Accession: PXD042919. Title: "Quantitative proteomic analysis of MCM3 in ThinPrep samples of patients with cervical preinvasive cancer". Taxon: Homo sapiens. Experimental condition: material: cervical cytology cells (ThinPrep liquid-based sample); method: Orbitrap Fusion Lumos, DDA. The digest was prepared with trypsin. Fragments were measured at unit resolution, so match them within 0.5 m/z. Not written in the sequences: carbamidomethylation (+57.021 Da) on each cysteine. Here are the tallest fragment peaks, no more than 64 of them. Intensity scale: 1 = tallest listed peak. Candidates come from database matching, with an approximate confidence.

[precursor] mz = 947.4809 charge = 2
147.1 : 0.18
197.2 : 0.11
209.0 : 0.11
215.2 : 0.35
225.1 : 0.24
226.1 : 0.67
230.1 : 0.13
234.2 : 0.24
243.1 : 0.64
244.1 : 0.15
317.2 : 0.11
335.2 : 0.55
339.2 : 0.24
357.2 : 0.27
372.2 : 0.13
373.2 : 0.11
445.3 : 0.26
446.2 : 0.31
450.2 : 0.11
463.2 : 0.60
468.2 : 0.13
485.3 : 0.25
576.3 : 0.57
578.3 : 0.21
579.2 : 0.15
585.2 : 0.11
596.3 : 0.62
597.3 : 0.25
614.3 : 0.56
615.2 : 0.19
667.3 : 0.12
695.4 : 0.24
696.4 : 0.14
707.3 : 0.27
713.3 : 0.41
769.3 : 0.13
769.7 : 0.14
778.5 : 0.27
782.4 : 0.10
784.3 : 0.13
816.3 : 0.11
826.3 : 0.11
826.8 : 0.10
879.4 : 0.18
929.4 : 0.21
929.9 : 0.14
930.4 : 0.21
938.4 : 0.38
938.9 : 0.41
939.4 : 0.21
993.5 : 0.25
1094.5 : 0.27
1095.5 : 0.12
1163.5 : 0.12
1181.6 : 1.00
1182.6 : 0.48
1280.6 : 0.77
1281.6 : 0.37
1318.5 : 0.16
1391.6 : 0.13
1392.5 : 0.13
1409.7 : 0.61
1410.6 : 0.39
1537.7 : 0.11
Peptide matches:
* ELNKEVSTNTAMIQTSK (high, 99%)
Modifications: none
Molecular formula: C78H136N22O30S
Matched intensity: 76%
Bonds covered: 15 of 16
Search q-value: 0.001
Organism: Homo sapiens
Observed mass: 1892.947 Da
Specificity: one end was not made by the enzyme
Residues the ladder does not order: E1-L2
Peak labels:
m/z 147.1: y1
m/z 234.2: y2
m/z 335.2: y3
m/z 463.2: y4
m/z 576.3: y5
m/z 707.3: y6
m/z 778.5: y7
m/z 879.4: y8
m/z 993.5: y9
m/z 1094.5: y10
m/z 1181.6: y11
m/z 1280.6: y12
m/z 1409.7: y13
m/z 1537.7: y14
m/z 769.3: y14(2+)
m/z 826.3: y15(2+)
m/z 243.1: b2
m/z 357.2: b3
m/z 485.3: b4
m/z 614.3: b5
m/z 713.3: b6
m/z 1318.5: b12
m/z 317.2: y3-H2O
m/z 445.3: y4-H2O
m/z 446.2: y4-NH3
m/z 1391.6: y13-H2O
m/z 225.1: b2-H2O
m/z 339.2: b3-H2O
m/z 468.2: b4-NH3
m/z 596.3: b5-H2O
m/z 695.4: b6-H2O
m/z 782.4: b7-H2O
m/z 215.2: a2
m/z 938.9: p-H2O(2+)
m/z 615.2: b5 13C
m/z 1095.5: y10 13C
m/z 1182.6: y11 13C
m/z 1281.6: y12 13C
m/z 1392.5: y13-H2O 13C
m/z 1410.6: y13 13C